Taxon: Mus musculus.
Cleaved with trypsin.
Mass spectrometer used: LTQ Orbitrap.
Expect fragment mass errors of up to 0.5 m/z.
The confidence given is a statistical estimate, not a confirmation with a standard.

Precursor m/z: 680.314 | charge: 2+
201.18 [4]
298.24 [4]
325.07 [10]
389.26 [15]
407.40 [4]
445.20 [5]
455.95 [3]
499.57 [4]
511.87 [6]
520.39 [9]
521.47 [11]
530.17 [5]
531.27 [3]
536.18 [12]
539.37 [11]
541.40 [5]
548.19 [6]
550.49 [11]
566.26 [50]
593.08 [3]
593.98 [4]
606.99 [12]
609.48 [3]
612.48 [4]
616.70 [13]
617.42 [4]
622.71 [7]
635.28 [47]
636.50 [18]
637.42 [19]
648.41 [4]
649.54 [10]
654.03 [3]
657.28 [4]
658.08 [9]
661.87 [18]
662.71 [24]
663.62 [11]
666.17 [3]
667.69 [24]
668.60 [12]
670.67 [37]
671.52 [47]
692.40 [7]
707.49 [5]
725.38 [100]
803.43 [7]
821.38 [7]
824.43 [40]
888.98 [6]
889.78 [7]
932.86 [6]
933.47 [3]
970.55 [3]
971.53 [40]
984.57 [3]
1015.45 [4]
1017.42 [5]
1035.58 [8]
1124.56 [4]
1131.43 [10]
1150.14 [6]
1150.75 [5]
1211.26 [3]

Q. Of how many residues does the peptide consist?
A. It has 12 residues.

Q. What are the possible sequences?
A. DLC[+57.0215]FVGEDVDGK[+6.0201] (confident)

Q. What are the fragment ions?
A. {"a2": 201.18, "y3": 325.07, "b3": 389.26, "y4-NH3": 407.40, "b4": 536.18, "y5": 539.37, "y10++": 566.26, "b5-H2O": 617.42, "b5": 635.28, "precursor-H2O++": 671.52, "b6": 692.40, "y7-H2O": 707.49, "y7": 725.38, "b7-H2O": 803.43, "b7": 821.38, "y8": 824.43, "y9": 971.53, "b9-H2O": 1017.42, "b9": 1035.58, "y10": 1131.43}

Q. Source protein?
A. CTP synthase 2 (Ctps2, P70303), residues 496 to 507.

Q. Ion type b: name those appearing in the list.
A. b3, b4, b5, b6, b7 and b9.